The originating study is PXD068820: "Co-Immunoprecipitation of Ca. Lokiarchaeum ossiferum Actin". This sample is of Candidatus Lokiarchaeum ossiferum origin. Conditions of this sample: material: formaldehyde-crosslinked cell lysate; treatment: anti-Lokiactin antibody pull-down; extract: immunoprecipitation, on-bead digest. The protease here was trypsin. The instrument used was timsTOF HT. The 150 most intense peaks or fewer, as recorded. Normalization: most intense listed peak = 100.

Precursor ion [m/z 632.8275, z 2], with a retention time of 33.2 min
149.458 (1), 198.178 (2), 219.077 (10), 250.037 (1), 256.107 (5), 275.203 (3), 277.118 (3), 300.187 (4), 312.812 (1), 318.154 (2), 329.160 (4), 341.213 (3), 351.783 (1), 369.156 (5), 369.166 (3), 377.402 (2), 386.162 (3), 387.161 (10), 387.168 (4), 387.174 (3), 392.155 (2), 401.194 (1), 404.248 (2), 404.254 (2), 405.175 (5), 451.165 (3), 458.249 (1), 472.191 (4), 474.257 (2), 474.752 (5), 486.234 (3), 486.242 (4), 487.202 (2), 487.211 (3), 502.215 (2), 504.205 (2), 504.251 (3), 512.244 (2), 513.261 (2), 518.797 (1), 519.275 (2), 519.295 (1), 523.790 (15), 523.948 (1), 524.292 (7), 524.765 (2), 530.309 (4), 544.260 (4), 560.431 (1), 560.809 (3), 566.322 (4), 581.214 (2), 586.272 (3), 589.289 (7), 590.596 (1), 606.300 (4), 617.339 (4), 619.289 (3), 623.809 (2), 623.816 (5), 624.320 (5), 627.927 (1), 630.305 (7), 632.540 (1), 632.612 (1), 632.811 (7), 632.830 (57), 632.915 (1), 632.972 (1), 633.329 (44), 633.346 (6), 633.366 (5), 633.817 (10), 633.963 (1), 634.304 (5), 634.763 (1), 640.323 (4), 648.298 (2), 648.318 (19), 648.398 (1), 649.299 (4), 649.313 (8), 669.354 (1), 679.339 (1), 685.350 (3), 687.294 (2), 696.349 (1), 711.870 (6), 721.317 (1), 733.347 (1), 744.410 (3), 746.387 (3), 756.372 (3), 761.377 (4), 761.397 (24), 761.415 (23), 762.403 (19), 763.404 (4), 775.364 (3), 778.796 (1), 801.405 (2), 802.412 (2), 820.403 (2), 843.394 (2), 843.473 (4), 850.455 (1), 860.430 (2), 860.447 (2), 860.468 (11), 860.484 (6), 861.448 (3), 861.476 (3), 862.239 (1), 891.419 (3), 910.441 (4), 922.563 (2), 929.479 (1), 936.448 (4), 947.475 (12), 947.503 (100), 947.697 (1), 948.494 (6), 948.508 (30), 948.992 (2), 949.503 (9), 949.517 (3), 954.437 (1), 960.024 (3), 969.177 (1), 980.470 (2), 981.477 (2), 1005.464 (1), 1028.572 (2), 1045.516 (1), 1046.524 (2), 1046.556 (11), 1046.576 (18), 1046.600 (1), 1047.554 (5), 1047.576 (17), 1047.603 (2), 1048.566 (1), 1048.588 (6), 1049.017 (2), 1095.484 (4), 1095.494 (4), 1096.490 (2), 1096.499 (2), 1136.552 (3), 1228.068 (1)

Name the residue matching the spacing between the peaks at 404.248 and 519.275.
Peak-to-peak difference 115.027; matches aspartate (D), residue mass 115.027.

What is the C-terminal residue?
Lysine, K.

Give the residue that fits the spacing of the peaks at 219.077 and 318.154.
Delta = 99.077; match: valine (V) (residue mass 99.068).

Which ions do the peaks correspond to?
y2 +KK at 275.203; y3 +E at 404.248; y4 +D at 519.275; y5 +E at 648.318; y6 +L at 761.397; y7 +V at 860.468; y8 +S at 947.503; y8 2+ at 474.257; y9 +V at 1046.576; y9 2+ at 523.790; b2 +SM at 219.077; b3 +V at 318.154; b4 +S at 405.175; b5 +V at 504.251; b6 +L at 617.339; b7 +E at 746.387; y5-H2O at 630.305; y8-H2O at 929.479; y9-H2O at 1028.572; b4-H2O at 387.168; b5-H2O at 486.242; b8-H2O at 843.394; precursor-H2O 2+ at 623.816; precursor-NH3 2+ at 624.320; precursor 2+ at 632.830; internal-LEDE at 487.202; internal-EDEK at 502.215; y9 2+ isotope at 524.292; precursor 2+ isotope at 633.329; y6 isotope at 762.403; y6 2nd isotope at 763.404; y7 isotope at 861.476; y8 isotope at 948.508; y8 2nd isotope at 949.503; y8 2nd isotope at 949.517; y9 isotope at 1047.576; y9 2nd isotope at 1048.588

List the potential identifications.
SMVSVLEDEKK, probability 0.99